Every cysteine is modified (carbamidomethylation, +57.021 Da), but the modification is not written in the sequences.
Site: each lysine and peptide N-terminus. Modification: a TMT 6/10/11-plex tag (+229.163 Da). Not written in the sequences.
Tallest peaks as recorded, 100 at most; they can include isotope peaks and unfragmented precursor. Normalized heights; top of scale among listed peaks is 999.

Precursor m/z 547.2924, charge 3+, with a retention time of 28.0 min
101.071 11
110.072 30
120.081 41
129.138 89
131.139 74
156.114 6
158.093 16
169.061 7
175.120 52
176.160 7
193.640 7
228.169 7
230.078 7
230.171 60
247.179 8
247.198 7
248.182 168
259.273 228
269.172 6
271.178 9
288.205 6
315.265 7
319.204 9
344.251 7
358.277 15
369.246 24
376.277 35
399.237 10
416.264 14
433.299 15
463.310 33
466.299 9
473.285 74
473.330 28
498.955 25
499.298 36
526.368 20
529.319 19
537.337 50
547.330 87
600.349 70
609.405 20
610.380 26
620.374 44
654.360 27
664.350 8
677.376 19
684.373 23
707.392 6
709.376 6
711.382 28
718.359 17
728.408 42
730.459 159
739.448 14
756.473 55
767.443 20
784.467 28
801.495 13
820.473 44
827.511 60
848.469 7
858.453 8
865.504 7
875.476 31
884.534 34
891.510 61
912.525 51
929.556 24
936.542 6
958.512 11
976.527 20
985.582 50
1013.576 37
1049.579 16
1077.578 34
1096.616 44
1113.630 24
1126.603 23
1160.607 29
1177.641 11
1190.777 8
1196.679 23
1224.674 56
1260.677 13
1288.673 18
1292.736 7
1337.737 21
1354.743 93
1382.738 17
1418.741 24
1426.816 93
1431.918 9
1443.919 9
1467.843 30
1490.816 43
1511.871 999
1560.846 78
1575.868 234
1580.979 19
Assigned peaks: y1 +R (175.120) | y2 +L (288.205) | y3 +Q (416.264) | y5 +TM(ox) (664.350) | b1++ +R (193.640) | b5 (848.469) | b6 +Q (976.527) | b7 +T (1077.578) | y1-NH3 (158.093) | y2-NH3 (271.178) | y3-NH3 (399.237) | y4-CH4SO (499.298) | y5-CH4SO (600.349) | y6-CH4SO (728.408) | y7-CH4SO (875.476) | b2-NH3 (466.299) | b3-NH3 (537.337) | b3-NH3++ (269.172) | b4-NH3 (684.373) | b5-CH4SO (784.467) | b6-CH4SO (912.525) | b6-H2O (958.512) | b7-CH4SO (1013.576) | b8-CH4SO (1160.607) | b9-CH4SO (1288.673) | a1 (358.277) | a3 (526.368) | a5 (820.473) | a7 (1049.579) | Q immonium (101.071) | F immonium (120.081) | tag ion (230.171) | reporter ion (129.138) | reporter ion (131.139)
Suggested sequence: RPAM(ox)FQTM(ox)QLR (prob. 90%)
Elemental formula: C67[13C]4H119N20[15N]O19S2 | Calculated mass: 1638.8537 Da | Mass error: +1.0 ppm | Share of listed intensity explained: 23% | Protein's organism: Bacillus subtilis | Order taken from the database: P2-F5

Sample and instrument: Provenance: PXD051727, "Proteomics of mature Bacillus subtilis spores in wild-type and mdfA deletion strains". This sample is of Bacillus subtilis PY79 origin. Sample conditions: strain: PY79; material: mature spores; extract: high pH reversed-phase peptide fraction; fraction: 8. The digesting enzyme was trypsin. Run on Orbitrap Fusion.